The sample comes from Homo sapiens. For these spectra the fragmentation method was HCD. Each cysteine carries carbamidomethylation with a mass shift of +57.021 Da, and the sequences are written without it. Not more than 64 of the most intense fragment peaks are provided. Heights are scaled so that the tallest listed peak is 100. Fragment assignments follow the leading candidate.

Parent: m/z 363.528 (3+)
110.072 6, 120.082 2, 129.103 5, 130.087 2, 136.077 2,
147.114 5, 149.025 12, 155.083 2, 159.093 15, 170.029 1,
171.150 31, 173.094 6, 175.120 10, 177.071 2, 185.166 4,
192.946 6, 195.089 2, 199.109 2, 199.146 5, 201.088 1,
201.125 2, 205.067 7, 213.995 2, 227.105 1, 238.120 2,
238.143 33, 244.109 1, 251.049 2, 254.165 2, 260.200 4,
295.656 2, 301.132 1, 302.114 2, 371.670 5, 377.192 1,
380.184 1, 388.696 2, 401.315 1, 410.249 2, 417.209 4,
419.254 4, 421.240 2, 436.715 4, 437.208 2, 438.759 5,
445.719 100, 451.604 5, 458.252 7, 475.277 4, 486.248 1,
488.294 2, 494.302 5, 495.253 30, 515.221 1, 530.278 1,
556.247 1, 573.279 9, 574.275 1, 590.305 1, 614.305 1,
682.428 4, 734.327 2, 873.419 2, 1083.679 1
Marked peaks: 175.120 = y1, 475.277 = y4, 238.143 = y4 2+, 590.305 = y5, 295.656 = y5 2+, 388.696 = y6 2+, 417.209 = y7 2+, 445.719 = y8 2+, 495.253 = y9 2+, 199.146 = b2, 614.305 = b6, 458.252 = y4-NH3, 573.279 = y5-NH3, 380.184 = y6-NH3 2+, 436.715 = y8-H2O 2+, 437.208 = y8-NH3 2+, 486.248 = y9-H2O 2+, 171.150 = a2, 244.109 = internal GW, 301.132 = internal GGW, 302.114 = internal WD, 159.093 = imm. W
Proposed peptide: VVGGWDGSRR [99%]
Mods: none
Monoisotopic mass: 1087.5523 Da
Matched intensity: 68%
Cleavages seen: 7 of 9
Source protein: Kelch domain-containing protein 9 (KLHDC9, Q8NEP7)
Position in protein: 94-103
Protein's organism: Homo sapiens